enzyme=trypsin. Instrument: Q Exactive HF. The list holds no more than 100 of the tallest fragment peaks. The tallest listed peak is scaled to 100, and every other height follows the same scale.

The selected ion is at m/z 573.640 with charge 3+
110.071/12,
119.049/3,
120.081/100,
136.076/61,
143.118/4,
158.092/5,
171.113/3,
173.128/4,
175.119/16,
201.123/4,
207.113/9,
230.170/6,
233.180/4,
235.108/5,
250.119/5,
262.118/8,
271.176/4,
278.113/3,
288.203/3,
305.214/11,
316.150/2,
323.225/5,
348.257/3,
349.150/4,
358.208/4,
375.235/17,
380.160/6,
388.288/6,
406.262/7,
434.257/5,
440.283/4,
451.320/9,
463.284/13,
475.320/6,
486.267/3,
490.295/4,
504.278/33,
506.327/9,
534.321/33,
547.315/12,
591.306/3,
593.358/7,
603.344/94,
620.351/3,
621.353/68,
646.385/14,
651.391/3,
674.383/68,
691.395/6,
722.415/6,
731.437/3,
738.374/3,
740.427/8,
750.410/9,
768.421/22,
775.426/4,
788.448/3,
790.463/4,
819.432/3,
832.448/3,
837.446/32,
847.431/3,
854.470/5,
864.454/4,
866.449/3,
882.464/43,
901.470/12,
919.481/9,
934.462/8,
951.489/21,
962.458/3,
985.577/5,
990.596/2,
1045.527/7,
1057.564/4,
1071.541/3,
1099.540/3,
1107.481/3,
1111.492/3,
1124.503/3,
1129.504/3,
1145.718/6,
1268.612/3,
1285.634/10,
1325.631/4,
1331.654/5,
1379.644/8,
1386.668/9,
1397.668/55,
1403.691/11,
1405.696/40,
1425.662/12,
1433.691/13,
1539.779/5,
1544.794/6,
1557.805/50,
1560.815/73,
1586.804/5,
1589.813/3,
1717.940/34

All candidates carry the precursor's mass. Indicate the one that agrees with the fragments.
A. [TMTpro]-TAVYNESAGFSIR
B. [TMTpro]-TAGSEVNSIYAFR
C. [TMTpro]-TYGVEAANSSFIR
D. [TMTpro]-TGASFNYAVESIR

D.

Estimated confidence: confident
Marked peaks:
120.08,immonium F
136.08,immonium Y
143.12,int. AV-CO
158.09,y_1-NH3
171.11,int. AV
173.13,int. SI-CO
175.12,y_1
201.12,int. SI
207.11,int. SF-CO
235.11,int. SF
250.12,int. NY-CO
262.12,int. FN
271.18,y_2-NH3
278.11,int. NY
288.20,y_2
305.21,intact tag
316.15,int. VES
349.15,int. SFN
358.21,y_3-NH3
375.24,y_3
406.26,b_1
463.28,b_2
486.27,y_4-H2O
504.28,y_4
506.33,a_3
534.32,b_3
593.36,a_4
603.34,y_5
621.35,b_4
674.38,y_6
740.43,a_5
750.41,b_5-H2O
768.42,b_5
819.43,y_7-H2O
837.45,y_7
854.47,a_6
864.45,b_6-H2O
882.46,b_6
934.46,y_8-NH3
951.49,y_8
1045.53,b_7
1099.54,b_8-NH3
1544.79,b_12